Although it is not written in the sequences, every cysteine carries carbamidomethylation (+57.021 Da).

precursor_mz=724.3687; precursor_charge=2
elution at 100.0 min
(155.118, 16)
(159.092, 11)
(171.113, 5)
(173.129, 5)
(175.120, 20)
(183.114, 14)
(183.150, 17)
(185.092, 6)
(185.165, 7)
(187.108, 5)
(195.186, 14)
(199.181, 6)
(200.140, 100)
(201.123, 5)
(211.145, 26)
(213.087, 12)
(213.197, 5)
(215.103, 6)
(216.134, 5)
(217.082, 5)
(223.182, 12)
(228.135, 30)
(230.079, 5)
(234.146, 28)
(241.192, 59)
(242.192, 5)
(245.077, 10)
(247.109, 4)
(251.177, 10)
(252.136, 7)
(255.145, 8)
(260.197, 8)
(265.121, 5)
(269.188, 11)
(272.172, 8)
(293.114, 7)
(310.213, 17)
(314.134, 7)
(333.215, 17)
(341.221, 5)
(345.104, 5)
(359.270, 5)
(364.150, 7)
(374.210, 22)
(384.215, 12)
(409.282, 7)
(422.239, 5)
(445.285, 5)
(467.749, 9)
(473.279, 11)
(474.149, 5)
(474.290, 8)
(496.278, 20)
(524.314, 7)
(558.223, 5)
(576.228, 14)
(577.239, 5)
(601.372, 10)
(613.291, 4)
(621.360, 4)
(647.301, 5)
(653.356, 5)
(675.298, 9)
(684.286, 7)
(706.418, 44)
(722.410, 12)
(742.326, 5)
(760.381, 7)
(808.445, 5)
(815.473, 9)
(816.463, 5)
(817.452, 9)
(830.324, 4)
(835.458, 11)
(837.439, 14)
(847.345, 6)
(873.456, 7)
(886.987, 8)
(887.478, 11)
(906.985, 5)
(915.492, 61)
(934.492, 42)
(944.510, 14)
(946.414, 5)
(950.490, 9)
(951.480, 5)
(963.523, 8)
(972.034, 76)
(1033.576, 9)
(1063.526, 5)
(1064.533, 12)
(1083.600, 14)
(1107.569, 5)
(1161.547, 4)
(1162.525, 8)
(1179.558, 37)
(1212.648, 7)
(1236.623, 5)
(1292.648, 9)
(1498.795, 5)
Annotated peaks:
234.146  y2
333.215  y3
496.278  y4
706.418  y6
835.458  y7
950.490  y8
1064.533  y9
1179.558  y10
1292.648  y11
269.188  b2
384.215  b3
613.291  b5
742.326  b6
216.134  y2-H2O
817.452  y7-H2O
1161.547  y10-H2O
1162.525  y10-NH3
251.177  b2-H2O
241.192  a2
345.104  internal-DND
374.210  internal-PLY
473.279  internal-PLYV
474.149  internal-DNDE
Candidate: (+42.01)-ILDNDEPLYVSK 80%

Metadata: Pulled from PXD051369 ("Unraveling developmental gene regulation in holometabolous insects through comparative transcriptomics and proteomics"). Source organism: Bombyx mori. The sample: material: whole animal; time: pupa, day 3 post-pupation; stage: pupa. The digesting enzyme was trypsin. Instrument: Orbitrap Exploris 480; fragmentation: HCD.